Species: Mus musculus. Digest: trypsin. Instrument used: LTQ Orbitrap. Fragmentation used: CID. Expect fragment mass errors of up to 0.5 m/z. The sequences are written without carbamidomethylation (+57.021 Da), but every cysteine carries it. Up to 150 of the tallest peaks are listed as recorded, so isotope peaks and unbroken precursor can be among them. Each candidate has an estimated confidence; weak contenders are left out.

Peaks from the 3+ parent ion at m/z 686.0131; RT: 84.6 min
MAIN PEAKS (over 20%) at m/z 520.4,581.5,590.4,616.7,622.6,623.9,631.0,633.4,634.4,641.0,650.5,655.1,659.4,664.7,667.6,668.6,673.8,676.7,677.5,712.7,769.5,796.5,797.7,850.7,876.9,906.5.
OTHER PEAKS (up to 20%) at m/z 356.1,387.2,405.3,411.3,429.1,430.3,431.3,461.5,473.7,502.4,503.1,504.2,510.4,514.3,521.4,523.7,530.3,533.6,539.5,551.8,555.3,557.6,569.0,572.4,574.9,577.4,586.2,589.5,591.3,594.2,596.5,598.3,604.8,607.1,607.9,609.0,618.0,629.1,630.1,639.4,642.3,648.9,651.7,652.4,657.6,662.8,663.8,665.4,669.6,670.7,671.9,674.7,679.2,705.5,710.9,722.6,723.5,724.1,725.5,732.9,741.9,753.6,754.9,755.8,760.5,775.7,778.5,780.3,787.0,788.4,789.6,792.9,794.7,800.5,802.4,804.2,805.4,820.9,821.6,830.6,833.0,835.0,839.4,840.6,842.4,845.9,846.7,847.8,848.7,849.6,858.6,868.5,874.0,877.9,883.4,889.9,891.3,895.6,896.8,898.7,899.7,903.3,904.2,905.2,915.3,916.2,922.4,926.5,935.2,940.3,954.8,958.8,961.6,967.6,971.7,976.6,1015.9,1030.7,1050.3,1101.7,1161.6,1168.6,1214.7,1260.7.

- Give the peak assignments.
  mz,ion
405.3,y3 +ETR
633.4,y5 +ID
796.5,y6 +Y
895.6,y7 +V
850.7,y15^2
915.3,y16^2 +E
971.7,y17^2 +I
961.6,b9
1161.6,b11 +EA
581.5,b11^2
1260.7,b12 +V
631.0,b12^2
712.7,b13^2 +Y
891.3,b16^2 +IDE
520.4,y4 or b4
634.4,y5 M+1

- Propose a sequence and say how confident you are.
  NIEYAASVLEAVYIDETR
Est. probability: 0.99

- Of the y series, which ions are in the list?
  y3, y5, y6, y7, y15, y16 and y17.